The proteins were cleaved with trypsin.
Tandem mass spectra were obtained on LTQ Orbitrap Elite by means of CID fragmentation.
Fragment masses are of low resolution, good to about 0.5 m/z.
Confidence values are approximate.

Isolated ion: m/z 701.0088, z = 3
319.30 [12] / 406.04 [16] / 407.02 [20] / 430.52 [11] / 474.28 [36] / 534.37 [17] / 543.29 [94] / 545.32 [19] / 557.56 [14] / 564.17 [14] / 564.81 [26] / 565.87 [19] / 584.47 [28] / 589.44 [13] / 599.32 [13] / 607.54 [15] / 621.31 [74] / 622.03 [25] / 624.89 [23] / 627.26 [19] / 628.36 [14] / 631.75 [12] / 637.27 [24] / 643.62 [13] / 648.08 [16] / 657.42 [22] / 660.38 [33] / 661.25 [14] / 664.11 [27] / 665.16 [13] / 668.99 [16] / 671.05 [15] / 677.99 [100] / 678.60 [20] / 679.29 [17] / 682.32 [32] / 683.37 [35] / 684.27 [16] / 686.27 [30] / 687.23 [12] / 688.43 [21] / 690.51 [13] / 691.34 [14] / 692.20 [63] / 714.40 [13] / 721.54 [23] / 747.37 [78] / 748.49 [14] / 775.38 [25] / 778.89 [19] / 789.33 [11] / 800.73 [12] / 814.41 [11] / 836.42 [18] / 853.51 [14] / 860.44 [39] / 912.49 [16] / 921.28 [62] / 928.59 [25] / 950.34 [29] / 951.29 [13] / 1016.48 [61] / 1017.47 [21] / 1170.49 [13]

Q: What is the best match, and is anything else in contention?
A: FLDDHPQYPQLSDADIAR
How sure: 0.99
Other contenders: nothing close

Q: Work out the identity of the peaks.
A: 474.28 y4 | 543.29 y10^2+ | 545.32 y5 | 557.56 b9^2+ | 621.31 b10^2+ | 624.89 y11^2+ | 660.38 y6 | 661.25 y6 isotope | 668.99 b11-H2O^2+ | 677.99 b11^2+ | 721.54 b12^2+ | 747.37 y7 | 748.49 y7 isotope | 778.89 b13^2+ | 814.41 b14^2+ | 853.51 b7 | 860.44 y8 | 921.28 y16^2+ | 928.59 b16^2+ | 1016.48 b8 | 1017.47 b8 isotope

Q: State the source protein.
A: Phosphatase (BAE27_02635, A0A1E7YXI8), residues 60 to 77.

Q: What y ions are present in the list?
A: y4, y5, y6, y7, y8, y10, y11 and y16.

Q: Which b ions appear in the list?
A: b7, b8, b9, b10, b11, b12, b13, b14 and b16.

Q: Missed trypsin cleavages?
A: None.